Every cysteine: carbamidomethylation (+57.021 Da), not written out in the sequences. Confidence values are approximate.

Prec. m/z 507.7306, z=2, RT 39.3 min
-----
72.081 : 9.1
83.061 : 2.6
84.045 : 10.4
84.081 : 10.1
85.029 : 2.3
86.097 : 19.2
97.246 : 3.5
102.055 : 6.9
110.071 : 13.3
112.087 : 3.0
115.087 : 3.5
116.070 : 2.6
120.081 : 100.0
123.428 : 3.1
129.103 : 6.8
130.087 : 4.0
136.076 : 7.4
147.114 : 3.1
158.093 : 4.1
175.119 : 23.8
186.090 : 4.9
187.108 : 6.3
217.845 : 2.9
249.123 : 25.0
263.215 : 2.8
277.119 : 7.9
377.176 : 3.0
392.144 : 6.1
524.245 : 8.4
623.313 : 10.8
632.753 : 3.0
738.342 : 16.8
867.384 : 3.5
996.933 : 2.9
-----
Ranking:
  FEDVFSDR | very high, 99%
Monoisotopic mass: 1013.4454 Da | Precursor mass error: +1.2 ppm | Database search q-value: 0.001 | Observed mass: 1013.447 Da | Cleavage: one end was not made by the enzyme | Order not fixed by the main ion series: S6-D7
Matched peaks: 72.081: Imm-V | 84.045: Imm-E-H2O | 102.055: Imm-E | 112.087: Imm-R-NH3 | 120.081: Imm-F | 158.093: y1-NH3+ | 175.119: y1+ | 249.123: a2+ | 277.119: b2+ | 377.176: y3+ | 392.144: b3+ | 524.245: y4+ | 623.313: y5+ | 738.342: y6+ | 867.384: y7+

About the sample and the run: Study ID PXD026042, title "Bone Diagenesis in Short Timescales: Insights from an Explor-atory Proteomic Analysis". The sample material stems from Rattus rattus. The proteins underwent trypsin digestion. Measurements were performed with Q Exactive HF as the instrument.